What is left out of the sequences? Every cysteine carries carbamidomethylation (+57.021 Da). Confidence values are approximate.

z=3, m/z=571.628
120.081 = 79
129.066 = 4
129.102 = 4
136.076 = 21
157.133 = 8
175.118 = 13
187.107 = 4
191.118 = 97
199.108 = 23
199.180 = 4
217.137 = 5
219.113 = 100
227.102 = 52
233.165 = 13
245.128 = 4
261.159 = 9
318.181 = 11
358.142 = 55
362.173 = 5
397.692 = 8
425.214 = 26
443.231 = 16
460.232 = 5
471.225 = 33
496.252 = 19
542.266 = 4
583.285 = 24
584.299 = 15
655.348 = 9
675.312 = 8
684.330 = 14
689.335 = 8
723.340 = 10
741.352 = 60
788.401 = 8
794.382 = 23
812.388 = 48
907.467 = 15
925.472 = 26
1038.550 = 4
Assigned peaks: y1 +R (175.118); y3 +YS (425.214); y4 +A (496.252); y5 +S (583.285); y6 +T (684.330); y7 +G (741.352); y8 +A (812.388); y9 +I (925.472); y10 +I (1038.550); b2 +AF (219.113); b3 +V (318.181); b6 +PEM (675.312); b7 +I (788.401); y7-H2O (723.340); y7-H2O++ (362.173); y8-H2O (794.382); y8-H2O++ (397.692); y9-H2O (907.467); a2 (191.118); int. AG (129.066); int. PE-CO (199.108); int. PE (227.102); int. PEM (358.142); int. PEMI (471.225); int. PEMIIA (655.348); imm. F (120.081); imm. Y (136.076)
Candidate peptides:
1. AFVPEMIIAGTSAYSR: confident, 99%
PTMs: none
Chemical formula: C77H121N19O23S
Share of listed intensity explained: 89%
Cleavages seen: 11 of 15
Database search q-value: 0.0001
Order not shown by the fragments: A1-F2, P4-M6, Y14-S15

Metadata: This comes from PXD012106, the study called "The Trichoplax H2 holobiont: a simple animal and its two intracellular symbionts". The sample was prepared from Trichoplax sp. H2. Sample conditions: material: whole animals. Digest: trypsin. Acquisition: HCD on Q Exactive.